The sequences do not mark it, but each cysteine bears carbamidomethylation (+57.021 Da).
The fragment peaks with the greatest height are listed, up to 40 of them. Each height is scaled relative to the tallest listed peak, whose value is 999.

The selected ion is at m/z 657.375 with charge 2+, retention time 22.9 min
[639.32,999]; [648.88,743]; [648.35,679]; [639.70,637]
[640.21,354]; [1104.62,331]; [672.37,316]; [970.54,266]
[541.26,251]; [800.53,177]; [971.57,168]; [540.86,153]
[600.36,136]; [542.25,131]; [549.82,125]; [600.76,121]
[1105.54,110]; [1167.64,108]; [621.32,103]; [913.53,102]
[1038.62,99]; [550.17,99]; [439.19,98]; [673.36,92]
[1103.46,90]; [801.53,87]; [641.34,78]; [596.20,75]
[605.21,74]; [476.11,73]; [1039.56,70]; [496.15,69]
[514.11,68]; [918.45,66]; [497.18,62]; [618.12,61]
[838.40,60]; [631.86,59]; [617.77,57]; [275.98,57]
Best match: NTQGLKPVTVEK
Confidence: near certain
Calculated monoisotopic mass: 1312.7351 Da
Intensity explained: 37%
Cleavages seen: 9 of 11
Peak assignments:
* 648.35 = p-H2O²⁺
* 672.37 = y6
* 970.54 = y9
* 800.53 = y7
* 971.57 = y9 13C
* 540.86 = y10-H2O²⁺
* 600.36 = y11²⁺
* 549.82 = y10²⁺
* 1167.64 = b11
* 913.53 = y8
* 1038.62 = b10
* 673.36 = y6 13C
* 801.53 = y7 13C
* 1039.56 = b10 13C
* 496.15 = b5-H2O
* 514.11 = b5
* 838.40 = b8

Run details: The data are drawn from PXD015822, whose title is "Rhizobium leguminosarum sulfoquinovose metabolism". Sample: Rhizobium cf. leguminosarum. Conditions of this sample: material: whole cell lysate; treatment: sulfoquinovose. Protease used: trypsin. Peptides were fragmented with CID and the spectra were recorded on LTQ Orbitrap Elite. Fragment tolerance: 0.5 m/z.